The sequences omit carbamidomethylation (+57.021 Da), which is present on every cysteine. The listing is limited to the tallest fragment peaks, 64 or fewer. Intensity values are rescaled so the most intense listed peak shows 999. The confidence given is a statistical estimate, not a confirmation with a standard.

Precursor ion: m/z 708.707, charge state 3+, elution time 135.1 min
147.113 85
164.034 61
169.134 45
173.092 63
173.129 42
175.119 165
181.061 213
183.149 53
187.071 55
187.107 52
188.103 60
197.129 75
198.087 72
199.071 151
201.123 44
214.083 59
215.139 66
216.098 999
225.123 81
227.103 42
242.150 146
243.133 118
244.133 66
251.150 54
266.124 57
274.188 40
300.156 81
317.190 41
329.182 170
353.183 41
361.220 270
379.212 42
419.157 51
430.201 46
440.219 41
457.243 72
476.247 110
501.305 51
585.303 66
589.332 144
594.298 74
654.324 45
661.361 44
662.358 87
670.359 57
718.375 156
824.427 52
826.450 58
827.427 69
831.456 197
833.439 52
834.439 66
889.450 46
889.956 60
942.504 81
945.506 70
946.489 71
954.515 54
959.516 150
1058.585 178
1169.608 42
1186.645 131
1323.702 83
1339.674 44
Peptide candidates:
  SQLQSQLH[Oxidation]QVQLELDSVR - 0.50
Measured neutral mass: 2123.099 Da
Peaks accounted for:
- y1, 175.119
- y2, 274.188
- y3, 361.220
- y4, 476.247
- y5, 589.332
- y6, 718.375
- y7, 831.456
- y8, 959.516
- y9, 1058.585
- y10, 1186.645
- y11^2, 670.359
- y14^2, 834.439
- b2, 216.098
- b3, 329.182
- b4, 457.243
- y10-NH3, 1169.608
- y15-NH3^2, 889.956
- b2-H2O, 198.087
- b2-NH3, 199.071
- b4-NH3, 440.219
- b6-H2O, 654.324
- a2, 188.103
- internal SV, 187.107
- internal LE-CO, 215.139
- internal LE-H2O, 225.123
- internal QL, 242.150
- internal LE, 243.133

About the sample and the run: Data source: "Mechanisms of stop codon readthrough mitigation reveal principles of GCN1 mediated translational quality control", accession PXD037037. The study's record names Caenorhabditis elegans and Homo sapiens. Protein digestion was performed with trypsin. Tandem mass spectra were obtained on Q Exactive HF by means of HCD fragmentation.